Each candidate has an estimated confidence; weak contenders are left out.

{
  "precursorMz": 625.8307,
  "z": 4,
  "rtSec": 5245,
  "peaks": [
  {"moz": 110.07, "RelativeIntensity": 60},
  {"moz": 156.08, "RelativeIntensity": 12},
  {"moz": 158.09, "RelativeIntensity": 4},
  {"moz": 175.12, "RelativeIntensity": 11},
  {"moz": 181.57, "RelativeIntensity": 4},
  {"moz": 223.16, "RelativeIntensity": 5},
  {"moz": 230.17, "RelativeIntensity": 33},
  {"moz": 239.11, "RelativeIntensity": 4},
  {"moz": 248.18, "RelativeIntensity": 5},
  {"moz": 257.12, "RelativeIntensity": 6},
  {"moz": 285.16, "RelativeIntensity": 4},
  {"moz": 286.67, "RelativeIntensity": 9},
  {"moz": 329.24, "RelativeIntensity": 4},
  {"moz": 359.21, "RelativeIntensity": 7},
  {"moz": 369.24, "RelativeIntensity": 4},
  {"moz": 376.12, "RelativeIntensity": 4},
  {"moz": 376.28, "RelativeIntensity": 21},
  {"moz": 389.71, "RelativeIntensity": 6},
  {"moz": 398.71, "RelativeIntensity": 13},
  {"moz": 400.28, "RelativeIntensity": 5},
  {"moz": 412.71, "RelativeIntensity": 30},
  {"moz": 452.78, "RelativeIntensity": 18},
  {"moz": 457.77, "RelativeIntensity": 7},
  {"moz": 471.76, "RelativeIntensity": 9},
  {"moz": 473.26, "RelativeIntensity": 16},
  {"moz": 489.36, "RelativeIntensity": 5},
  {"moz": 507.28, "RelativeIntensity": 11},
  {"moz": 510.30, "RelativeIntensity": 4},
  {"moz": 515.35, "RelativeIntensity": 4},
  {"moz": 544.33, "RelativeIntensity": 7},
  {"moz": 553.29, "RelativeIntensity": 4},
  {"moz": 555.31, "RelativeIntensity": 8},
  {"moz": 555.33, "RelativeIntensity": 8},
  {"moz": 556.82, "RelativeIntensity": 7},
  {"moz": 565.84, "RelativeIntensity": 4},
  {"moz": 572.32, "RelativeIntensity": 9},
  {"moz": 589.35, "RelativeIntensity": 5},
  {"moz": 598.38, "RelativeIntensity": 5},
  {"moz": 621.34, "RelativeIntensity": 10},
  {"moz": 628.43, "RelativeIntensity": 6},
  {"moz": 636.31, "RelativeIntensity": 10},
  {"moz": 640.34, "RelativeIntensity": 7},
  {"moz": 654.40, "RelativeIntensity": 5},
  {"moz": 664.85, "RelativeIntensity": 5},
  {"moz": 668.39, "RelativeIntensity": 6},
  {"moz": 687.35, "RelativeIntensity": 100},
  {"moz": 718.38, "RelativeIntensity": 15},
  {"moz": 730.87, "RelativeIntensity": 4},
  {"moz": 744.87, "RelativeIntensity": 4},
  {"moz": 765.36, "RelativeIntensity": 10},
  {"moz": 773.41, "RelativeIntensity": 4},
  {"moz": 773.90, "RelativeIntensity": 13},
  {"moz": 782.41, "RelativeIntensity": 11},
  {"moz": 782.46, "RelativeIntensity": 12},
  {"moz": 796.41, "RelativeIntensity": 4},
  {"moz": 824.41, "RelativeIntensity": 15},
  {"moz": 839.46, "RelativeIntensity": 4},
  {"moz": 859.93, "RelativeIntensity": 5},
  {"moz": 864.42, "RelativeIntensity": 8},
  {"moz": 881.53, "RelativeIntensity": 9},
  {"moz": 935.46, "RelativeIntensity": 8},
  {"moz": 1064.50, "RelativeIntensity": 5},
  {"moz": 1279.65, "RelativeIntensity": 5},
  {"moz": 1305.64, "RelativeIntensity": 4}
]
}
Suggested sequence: [+229.1629]-ENVDHIQGVMEDMQLRK[+229.1629]
Estimated confidence: confident
PTMs: a TMT 6/10/11-plex tag on the N-terminus and a TMT 6/10/11-plex tag on K17
Calculated mass: 2499.2980 Da
Precursor error: -1.7 ppm
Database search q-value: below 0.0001
Organism: Mus musculus
Neutral mass: 2499.294 Da
Explained peaks: 110.07 immonium H; 230.17 cleaved tag; 285.16 QGV internal; 359.21 b1; 376.12 MED internal; 376.28 y1; 412.71 b5++; 452.78 y5++; 473.26 b2; 510.30 y6++; 515.35 y2-NH3; 544.33 a3; 572.32 b3; 628.43 y3-NH3; 640.34 y8++; 687.35 b4; 718.38 y10++; 773.41 y11-H2O++; 773.90 y11-NH3++; 782.41 y11++; 796.41 a5; 824.41 b5
Likely co-fragmented peptide: [+229.1629]-ARDIQEAVESC[+57.0215]LTR [z=3] - 175.12 y1; 636.31 y5; 765.36 y6; 864.42 y7; 935.46 y8; 1064.50 y9; 1305.64 y11

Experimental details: The sample was taken from Mus musculus. Sample details: strain: C57BL/6J background; material: hippocampus; time: postnatal day 20; extract: total proteome (phospho-enrichment flow-through), high-pH reversed-phase fraction; tmt mix: 5 control and 5 Ndr1/2 double knockout hippocampi; fraction: high-pH fraction 4. Protease used: trypsin. Instrument: Orbitrap Eclipse (fragmentation by HCD).